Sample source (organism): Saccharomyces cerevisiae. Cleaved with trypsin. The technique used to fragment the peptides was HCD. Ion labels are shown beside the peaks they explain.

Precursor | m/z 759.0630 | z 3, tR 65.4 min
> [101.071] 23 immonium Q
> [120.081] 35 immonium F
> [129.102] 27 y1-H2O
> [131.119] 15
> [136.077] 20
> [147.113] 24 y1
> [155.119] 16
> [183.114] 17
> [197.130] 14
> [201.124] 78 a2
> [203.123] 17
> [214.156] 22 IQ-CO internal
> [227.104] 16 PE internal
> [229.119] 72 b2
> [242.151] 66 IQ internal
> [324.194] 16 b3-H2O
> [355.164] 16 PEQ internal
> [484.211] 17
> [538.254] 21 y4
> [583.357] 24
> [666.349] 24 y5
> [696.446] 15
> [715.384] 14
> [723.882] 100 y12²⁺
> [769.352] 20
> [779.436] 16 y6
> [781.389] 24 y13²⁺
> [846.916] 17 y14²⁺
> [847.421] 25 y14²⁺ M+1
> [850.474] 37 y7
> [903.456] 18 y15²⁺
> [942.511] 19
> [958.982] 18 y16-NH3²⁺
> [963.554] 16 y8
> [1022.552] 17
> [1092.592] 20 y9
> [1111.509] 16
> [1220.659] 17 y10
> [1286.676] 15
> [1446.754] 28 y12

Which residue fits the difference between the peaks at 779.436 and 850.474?
Gap: 71.038 | Match: alanine (A) | Residue mass: 71.037

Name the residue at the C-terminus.
Lysine, K.

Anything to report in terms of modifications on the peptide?
No modifications to list.

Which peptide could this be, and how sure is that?
EVIQIMDPEQEIALKEFDK (fairly high)

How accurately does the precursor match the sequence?
Error in ppm: +9.6 (calculated m/z 759.0557).

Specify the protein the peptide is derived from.
NifU-like protein, mitochondrial (NFU1, P32860), residues 223 to 241.

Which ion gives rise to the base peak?
What appears at m/z 723.882 is y12²⁺, namely the last 12 residues (PEQEIALKEFDK), charge 2+.